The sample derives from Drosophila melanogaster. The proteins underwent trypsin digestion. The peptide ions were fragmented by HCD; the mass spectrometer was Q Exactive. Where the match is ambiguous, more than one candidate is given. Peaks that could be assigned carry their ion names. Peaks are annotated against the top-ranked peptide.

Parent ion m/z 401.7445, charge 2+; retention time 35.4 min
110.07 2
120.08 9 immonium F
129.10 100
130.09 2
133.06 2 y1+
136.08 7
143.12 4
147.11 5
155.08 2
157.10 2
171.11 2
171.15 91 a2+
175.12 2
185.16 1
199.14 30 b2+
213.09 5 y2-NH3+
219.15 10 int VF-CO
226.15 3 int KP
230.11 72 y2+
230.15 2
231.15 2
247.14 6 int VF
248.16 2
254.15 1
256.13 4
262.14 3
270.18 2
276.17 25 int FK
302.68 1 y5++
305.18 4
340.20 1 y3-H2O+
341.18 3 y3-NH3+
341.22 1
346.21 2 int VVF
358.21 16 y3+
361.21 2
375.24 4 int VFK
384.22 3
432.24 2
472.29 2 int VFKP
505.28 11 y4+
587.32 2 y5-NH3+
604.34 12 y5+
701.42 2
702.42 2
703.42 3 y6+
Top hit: VVVFKPN
Reliability: confident, 99%
Other contenders: none
Modified residues: none
Elemental formula: C39H63N9O9
Theoretical neutral mass: 801.4749 Da
Error: -0.5 ppm
Intensity explained: 66%
Protein's organism: Drosophila melanogaster
Specificity: one end was not made by the enzyme